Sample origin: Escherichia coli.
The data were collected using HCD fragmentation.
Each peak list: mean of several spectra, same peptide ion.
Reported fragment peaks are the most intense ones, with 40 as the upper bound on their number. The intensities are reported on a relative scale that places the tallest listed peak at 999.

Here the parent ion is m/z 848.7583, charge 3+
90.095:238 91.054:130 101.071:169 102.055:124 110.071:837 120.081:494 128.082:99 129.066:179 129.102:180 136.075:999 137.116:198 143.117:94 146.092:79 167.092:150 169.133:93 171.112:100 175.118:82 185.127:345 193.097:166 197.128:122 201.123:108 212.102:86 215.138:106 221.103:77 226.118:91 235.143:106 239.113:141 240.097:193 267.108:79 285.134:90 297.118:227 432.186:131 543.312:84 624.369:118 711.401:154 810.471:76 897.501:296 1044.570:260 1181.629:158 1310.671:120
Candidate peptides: {"QQGYVSTEELVEHFSVSPQTIR[Label:13C(6)15N(4)]": 0.90}
PTMs: a heavy SILAC label on R22; Calculated monoisotopic mass: 2543.2532 Da; Bond coverage: 8 of 21; Protein match: Glycerol-3-phosphate regulon repressor (glpR, P0ACL0); Organism: Escherichia coli
Peak assignments: 101.071 a(1), 102.055 immonium E, 110.071 immonium H, 120.081 immonium F, 136.075 immonium Y, 185.127 y(1), 197.128 TI-H2O internal, 215.138 TI internal, 226.118 PQ internal, 239.113 b(2)-H2O, 240.097 b(2)-NH3, 267.108 EH internal, 285.134 HF internal, 297.118 b(3)-NH3, 624.369 y(5), 711.401 y(6), 810.471 y(7), 897.501 y(8), 1044.570 y(9), 1181.629 y(10), 1310.671 y(11)